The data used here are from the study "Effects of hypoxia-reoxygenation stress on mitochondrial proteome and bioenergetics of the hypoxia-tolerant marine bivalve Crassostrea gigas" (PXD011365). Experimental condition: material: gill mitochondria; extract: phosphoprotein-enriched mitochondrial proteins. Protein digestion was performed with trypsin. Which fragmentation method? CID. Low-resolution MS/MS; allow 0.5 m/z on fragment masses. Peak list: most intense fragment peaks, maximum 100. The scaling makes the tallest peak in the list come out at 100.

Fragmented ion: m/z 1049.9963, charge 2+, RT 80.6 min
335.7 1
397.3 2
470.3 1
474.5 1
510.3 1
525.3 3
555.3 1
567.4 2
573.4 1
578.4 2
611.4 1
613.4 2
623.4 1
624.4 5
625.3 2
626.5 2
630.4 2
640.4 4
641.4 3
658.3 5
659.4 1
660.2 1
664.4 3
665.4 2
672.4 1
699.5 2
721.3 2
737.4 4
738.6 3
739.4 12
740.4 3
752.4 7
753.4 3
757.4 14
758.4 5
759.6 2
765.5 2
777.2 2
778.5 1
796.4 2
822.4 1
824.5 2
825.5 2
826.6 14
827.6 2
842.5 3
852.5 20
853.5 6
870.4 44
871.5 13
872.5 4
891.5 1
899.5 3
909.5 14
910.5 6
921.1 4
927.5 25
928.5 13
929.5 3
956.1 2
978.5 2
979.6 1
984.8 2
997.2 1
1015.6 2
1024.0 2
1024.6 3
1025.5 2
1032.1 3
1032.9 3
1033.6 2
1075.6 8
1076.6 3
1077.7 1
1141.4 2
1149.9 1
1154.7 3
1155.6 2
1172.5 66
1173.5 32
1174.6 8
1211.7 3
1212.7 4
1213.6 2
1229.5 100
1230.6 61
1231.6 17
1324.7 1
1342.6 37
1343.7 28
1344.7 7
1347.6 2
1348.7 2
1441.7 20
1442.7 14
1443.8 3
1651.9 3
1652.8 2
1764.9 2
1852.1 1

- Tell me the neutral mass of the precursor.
  Mass (neutral) 2097.978 Da, computed as (m/z − 1.00728) × 2.

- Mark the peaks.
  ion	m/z
y7	752.4
y9 +PE	978.5
y10 +P	1075.6
y11 +P	1172.5
y12 +G	1229.5
y13 +L	1342.6
y14 +V	1441.7
y16 +PI	1651.9
y16^2	826.6
b7	658.3
b8 +V	757.4
b9 +L	870.4
b10 +G	927.5
b11 +P	1024.6
b14 +PPE	1347.6
b18	1764.9
y11-H2O	1154.7
y12-H2O	1211.7
y12-NH3	1212.7
b7-H2O	640.4
b8-H2O	739.4
b9-H2O	852.5
b10-H2O	909.5
a9	842.5
a10	899.5
b7 iso1	659.4
b8-H2O iso1	740.4
y7 iso1	753.4
b8 iso1	758.4
b9-H2O iso1	853.5
b9 iso1	871.5
b10 iso1	928.5
y9 iso1	979.6
b11 iso1	1025.5
y10 iso1	1076.6
y11 iso1	1173.5
y12-NH3 iso1	1213.6
y12 iso1	1230.6
y13 iso1	1343.7
b14 iso1	1348.7
y14 iso1	1442.7
y16 iso1	1652.8

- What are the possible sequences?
  1. MGGDSPIVLGPPPESSNESTK	99%

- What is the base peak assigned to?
  Identity of m/z 1229.5: y12 - the last 12 residues (GPPPESSNESTK), charge 1+.

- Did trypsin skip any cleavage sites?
  No, none.